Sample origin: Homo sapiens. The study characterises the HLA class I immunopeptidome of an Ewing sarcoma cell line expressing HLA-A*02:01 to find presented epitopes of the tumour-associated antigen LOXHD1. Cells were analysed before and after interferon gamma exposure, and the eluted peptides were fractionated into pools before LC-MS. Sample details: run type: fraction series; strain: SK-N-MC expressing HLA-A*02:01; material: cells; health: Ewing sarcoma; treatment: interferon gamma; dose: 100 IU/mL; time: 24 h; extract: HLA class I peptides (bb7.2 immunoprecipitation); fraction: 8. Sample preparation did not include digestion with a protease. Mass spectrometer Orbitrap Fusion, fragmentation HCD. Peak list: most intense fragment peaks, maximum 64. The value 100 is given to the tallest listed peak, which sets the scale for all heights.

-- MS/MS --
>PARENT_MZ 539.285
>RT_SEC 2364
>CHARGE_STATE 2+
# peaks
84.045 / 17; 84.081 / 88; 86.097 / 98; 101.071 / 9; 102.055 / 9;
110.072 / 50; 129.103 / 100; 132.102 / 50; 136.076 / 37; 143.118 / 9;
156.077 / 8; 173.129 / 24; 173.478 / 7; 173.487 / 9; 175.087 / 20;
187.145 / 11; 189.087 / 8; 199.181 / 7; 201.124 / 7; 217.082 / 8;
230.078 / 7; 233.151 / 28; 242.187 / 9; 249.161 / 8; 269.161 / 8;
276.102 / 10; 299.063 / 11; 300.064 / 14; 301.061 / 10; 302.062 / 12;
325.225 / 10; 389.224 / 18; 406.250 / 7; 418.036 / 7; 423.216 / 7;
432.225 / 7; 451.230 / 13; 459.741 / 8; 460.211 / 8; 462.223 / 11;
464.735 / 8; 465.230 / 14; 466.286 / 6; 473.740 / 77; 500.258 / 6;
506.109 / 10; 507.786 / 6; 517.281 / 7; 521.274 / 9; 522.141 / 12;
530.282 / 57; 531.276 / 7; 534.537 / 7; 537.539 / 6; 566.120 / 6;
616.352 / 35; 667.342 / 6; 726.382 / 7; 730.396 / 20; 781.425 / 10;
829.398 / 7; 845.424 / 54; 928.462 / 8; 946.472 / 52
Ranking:
- KLM[Oxidation]QVNDTL, 99%
PTMs: oxidation on M3
Monoisotopic mass: 1076.5536 Da
Matched intensity: 59%
Cleavages seen: 7 of 8
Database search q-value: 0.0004
Protein match: Sodium/potassium/calcium exchanger 3 (SLC24A3, Q9HC58)
Order not shown by the fragments: K1-L2
Fragment annotation: 84.045 imm Q-NH3, 84.081 imm K-NH3, 86.097 imm L/I, 101.071 imm Q, 132.102 y1, 189.087 internal DT-CO, 217.082 internal DT, 230.078 internal ND, 233.151 y2, 242.187 b2, 276.102 internal M[Oxidation]Q, 325.225 b3-CH4SO, 389.224 b3, 423.216 b7²⁺, 462.223 y4, 464.735 b8-H2O²⁺, 465.230 b8-NH3²⁺, 473.740 b8²⁺, 500.258 b4-NH3, 517.281 b4, 530.282 precursor-H2O²⁺, 616.352 b5, 730.396 b6, 781.425 b7-CH4SO, 845.424 b7, 928.462 b8-H2O, 946.472 b8